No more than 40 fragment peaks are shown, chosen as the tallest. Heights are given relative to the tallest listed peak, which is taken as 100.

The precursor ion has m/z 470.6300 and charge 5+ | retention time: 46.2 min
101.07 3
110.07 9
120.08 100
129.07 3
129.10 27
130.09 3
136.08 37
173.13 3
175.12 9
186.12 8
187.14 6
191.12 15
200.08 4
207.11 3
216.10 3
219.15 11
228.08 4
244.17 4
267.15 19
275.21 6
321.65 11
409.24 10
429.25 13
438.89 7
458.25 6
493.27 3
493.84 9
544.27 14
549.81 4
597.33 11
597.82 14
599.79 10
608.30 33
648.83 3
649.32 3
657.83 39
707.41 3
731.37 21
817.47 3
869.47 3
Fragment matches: 275.21 is y2 +KK; 544.27 is y8(2+); 608.30 is y9(2+) +Q; 657.83 is y10(2+) +V; 438.89 is y10(3+); 731.37 is y11(2+) +F; 186.12 is b2 +GK; 129.10 is y1-18; 130.09 is y1-17; 599.79 is y9-17(2+); 648.83 is y10-18(2+); 649.32 is y10-17(2+); 101.07 is imm. Q; 110.07 is imm. H; 120.08 is imm. F; 136.08 is imm. Y
Proposed sequence: GKM(ox)SSYAFFVQTC(cam)REEHKK
Estimated confidence: very likely, 90%
Close rivals: none found
PTMs: oxidation on M3 and carbamidomethylation on C13
Calculated mass: 2348.1042 Da
Precursor error: +4.0 ppm
Explained intensity: 65%
Order not fixed by the main ion series: G1-K2, M3-F8, T12-H17

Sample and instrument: Organism: Homo sapiens. The study asks which proteins released by acute myeloid leukemia blasts, either as soluble secreted factors or in extracellular vesicles such as exosomes, might mediate apoptosis resistance as measured by the Anti-Apoptotic Index. This part holds 10 runs in two series (A and B, five each). Secretome and extracellular vesicle proteins from AML blast cultures were analysed by LC-MS/MS on a Q Exactive. Conditions of this sample: clinical group: acute myeloid leukemia; method: Q Exactive LC-MS/MS. Peptides were produced with trypsin as the protease. Fragmentation mode: HCD.